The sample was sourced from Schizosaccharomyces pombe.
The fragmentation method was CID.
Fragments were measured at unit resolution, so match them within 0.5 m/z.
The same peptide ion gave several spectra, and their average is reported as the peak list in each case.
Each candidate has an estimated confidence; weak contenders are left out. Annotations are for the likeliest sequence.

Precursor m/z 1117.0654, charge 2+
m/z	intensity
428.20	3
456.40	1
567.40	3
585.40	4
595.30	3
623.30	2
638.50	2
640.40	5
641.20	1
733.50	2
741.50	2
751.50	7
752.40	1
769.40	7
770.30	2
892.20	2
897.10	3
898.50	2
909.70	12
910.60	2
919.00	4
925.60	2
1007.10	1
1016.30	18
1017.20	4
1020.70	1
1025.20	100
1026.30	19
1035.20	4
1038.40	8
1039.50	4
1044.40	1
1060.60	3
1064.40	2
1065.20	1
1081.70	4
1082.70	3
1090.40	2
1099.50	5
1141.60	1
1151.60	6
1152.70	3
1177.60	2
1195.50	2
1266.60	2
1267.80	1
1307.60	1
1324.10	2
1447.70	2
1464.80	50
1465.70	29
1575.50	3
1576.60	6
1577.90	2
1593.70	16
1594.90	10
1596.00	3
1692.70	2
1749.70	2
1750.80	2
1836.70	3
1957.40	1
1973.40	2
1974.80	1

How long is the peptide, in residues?
21 residues.

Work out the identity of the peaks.
638.50 y5
909.70 y8 +GTL
1038.40 y9 +E
1151.60 y10 +I
1266.60 y11 +D
1464.80 y13 +PT
1593.70 y14 +E
919.00 y17(2+) +SGV
1025.20 y19(2+) +PD
1060.60 y20(2+) +A
640.40 b7
769.40 b8 +E
567.40 y10-18(2+)
1447.70 y13-17
1016.30 y19-18(2+)
770.30 b8 M+1
910.60 y8 M+1
1039.50 y9 M+1
1152.70 y10 M+1
1465.70 y13 M+1

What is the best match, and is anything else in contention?
LAPDSGVEPTDIEGTLNTYLK
P(correct): 0.99